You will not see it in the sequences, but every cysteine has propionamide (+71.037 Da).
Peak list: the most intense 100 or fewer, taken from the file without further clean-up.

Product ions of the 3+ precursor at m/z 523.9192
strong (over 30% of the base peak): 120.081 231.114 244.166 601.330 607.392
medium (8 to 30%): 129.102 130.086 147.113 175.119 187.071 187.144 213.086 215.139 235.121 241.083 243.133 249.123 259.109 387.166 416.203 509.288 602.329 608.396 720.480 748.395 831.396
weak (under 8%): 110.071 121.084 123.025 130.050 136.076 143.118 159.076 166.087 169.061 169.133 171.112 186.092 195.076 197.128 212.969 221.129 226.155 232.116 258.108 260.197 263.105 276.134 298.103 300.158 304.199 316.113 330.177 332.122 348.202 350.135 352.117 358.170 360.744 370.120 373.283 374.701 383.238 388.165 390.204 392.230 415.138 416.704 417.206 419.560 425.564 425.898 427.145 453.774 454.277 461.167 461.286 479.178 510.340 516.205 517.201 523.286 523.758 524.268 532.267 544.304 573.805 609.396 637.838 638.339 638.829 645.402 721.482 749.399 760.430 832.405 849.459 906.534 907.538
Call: LEFSDETFGSNVPK (very strong, 99%)
Modifications: none | Formula: C70H104N16O25 | Precursor mass error: -0.1 ppm | Matched intensity: 35% | Bond coverage: 8 of 13 | Organism: Bos taurus | Neutral mass: 1568.736 Da
Ions assigned:
147.113 y_1+
244.166 y_2+
544.304 y_5+
601.330 y_6+
748.395 y_7+
374.701 y_7++
849.459 y_8+
243.133 b_2+
390.204 b_3+
129.102 y_1-H2O+
130.086 y_1-NH3+
226.155 y_2-H2O+
215.139 a_2+
332.122 internal FSD-H2O
350.135 internal FSD
358.170 internal GSNV
479.178 internal EFSD
120.081 imm. F
121.084 imm. F isotope
602.329 y_6+ isotope
749.399 y_7+ isotope
Probably co-isolated: EFQEEGELPHLLK, 3+, precursor 523.60. Ions: y_2+ 260.197, y_3+ 373.283, y_4+ 510.340, y_5+ 607.392, y_6+ 720.480, y_8+ 906.534

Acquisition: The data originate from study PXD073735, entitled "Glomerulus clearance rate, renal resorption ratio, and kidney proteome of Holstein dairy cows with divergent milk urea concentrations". The sample derives from Bos taurus. Recorded for this sample: strain: German Holstein; material: kidney cortex and medulla; medium: total mixed ration, 15% crude protein. The protease used was trypsin. The peptides were measured on Q Exactive HF.